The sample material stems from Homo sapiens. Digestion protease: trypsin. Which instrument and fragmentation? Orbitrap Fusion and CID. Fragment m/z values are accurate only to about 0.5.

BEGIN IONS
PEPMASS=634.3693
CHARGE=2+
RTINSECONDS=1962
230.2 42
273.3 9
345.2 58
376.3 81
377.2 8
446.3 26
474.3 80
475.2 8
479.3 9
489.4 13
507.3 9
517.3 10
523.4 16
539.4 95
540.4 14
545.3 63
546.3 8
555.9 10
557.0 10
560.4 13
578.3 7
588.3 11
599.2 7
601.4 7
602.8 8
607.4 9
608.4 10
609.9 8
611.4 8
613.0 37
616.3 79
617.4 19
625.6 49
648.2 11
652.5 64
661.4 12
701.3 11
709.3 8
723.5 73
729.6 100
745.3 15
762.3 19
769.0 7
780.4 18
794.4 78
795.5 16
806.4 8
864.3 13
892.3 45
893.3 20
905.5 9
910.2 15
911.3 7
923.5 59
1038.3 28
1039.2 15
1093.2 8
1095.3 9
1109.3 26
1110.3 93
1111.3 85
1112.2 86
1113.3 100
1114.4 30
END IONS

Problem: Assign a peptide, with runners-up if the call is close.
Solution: (tmt)-DEAALYK(tmt)
Chance of being right: 0.99

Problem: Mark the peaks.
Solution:
y2 539.4
y1 376.3
b2 474.3
b4 616.3
y5 794.4
y4 723.5
y3 652.5
b3 545.3
y6 923.5
b1 345.2
precursor-H2O++ 625.6
a2 446.3
b4 13C 617.4
y5 13C 795.5
y2 13C 540.4
a4 588.3
a3 517.3
y6-H2O 905.5
b2 13C 475.2
b3 13C 546.3
y1 13C 377.2

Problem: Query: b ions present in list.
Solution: b1, b2, b3 and b4.

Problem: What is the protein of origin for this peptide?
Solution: Sal-like protein 4 (SALL4, Q9UJQ4), residues 375 to 381.

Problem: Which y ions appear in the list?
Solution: y1, y2, y3, y4, y5 and y6.

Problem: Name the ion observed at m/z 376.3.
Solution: That's y1 at m/z 376.3, in other words the last residue (K), charge 1+.